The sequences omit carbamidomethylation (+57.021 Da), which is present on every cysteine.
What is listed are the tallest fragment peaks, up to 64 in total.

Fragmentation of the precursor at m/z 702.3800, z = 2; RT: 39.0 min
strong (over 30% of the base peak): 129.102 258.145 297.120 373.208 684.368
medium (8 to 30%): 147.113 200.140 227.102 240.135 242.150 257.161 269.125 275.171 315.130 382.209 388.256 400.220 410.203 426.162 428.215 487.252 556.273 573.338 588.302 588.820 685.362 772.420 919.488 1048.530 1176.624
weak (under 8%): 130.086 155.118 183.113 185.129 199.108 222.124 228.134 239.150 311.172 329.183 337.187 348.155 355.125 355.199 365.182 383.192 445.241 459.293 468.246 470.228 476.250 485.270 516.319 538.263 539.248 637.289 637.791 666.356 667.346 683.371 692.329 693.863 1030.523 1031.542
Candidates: {"NLKEFALTNPEK": 0.99}
Precursor mass error: -0.1 ppm
Explained intensity: 45%
Cleavages seen: 8 of 11
Protein match: Nucleotide exchange factor SIL1 (SIL1, Q9H173)
Protein positions: 34-45
Species: Homo sapiens
Order not shown by the fragments: N1-L2, A6-L7, P10-E11
Ions assigned:
- 129.10: y1-H2O
- 130.09: y1-NH3
- 147.11: y1
- 185.13: int. AL
- 199.11: int. PE-CO
- 200.14: a2
- 227.10: int. PE
- 228.13: b2
- 258.15: y2-H2O
- 311.17: int. LTN-H2O
- 329.18: int. LTN
- 348.16: int. EFA
- 355.20: y3-H2O
- 373.21: y3
- 400.22: b7-NH3++
- 468.25: b4-NH3
- 470.23: y4-NH3
- 476.25: int. KEFA
- 485.27: b4
- 487.25: y4
- 588.30: y5
- 588.82: y10++
- 683.37: y6-H2O
- 685.36: b6-H2O
- 693.86: prec-NH3++
- 772.42: y7
- 919.49: y8
- 1030.52: y9-H2O
- 1031.54: b9
- 1048.53: y9
- 1176.62: y10

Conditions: Source organism: Homo sapiens. Dissociation method: HCD.